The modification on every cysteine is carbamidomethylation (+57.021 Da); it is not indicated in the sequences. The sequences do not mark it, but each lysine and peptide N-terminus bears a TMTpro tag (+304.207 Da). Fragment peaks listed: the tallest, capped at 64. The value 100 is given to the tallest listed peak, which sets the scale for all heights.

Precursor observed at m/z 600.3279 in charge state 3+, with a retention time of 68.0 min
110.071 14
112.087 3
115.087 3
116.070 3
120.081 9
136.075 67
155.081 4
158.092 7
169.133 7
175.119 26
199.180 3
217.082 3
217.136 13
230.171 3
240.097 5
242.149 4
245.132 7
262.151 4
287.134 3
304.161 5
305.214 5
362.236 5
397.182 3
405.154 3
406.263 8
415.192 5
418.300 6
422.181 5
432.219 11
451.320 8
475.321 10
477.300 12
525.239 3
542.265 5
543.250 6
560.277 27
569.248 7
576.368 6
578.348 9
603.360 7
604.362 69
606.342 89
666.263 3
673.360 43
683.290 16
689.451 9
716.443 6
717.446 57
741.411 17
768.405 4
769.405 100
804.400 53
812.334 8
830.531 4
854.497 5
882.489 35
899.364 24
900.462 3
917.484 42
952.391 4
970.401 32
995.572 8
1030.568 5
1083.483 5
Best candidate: TAEYILMLQQER
Posterior probability: 99%
Modified residues: only the fixed ones; Molecular formula: C73[13C]7H132N18[15N]2O24S; Error: -0.0 ppm; Matched intensity: 63%; Bonds covered: 11 of 11; Taxon: Homo sapiens; Order not fixed by the main ion series: none
Matched peaks:
| m/z | ion |
|---|---|
| 112.087 | R-NH3 immonium |
| 136.075 | Y immonium |
| 158.092 | y1-NH3 |
| 175.119 | y1 |
| 217.136 | int LM-CO |
| 242.149 | int LQ |
| 245.132 | int LM |
| 287.134 | y2-NH3 |
| 304.161 | y2 |
| 305.214 | whole tag |
| 406.263 | b1 |
| 415.192 | y3-NH3 |
| 432.219 | y3 |
| 477.300 | b2 |
| 542.265 | y4-H2O |
| 543.250 | y4-NH3 |
| 560.277 | y4 |
| 578.348 | a3 |
| 606.342 | b3 |
| 673.360 | y5 |
| 741.411 | a4 |
| 769.405 | b4 |
| 804.400 | y6 |
| 854.497 | a5 |
| 882.489 | b5 |
| 900.462 | y7-NH3 |
| 917.484 | y7 |
| 995.572 | b6 |
| 1030.568 | y8 |

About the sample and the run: The biological source of the sample is Homo sapiens. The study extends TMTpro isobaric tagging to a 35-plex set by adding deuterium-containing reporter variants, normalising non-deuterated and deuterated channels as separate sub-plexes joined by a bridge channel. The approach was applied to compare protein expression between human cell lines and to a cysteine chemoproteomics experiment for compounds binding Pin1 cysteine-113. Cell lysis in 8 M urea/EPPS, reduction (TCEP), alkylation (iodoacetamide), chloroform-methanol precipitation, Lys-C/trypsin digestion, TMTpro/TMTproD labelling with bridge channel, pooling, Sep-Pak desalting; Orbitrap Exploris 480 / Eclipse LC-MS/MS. Sample details: material: cells. Proteins were cut into peptides with trypsin. Frag. method: HCD.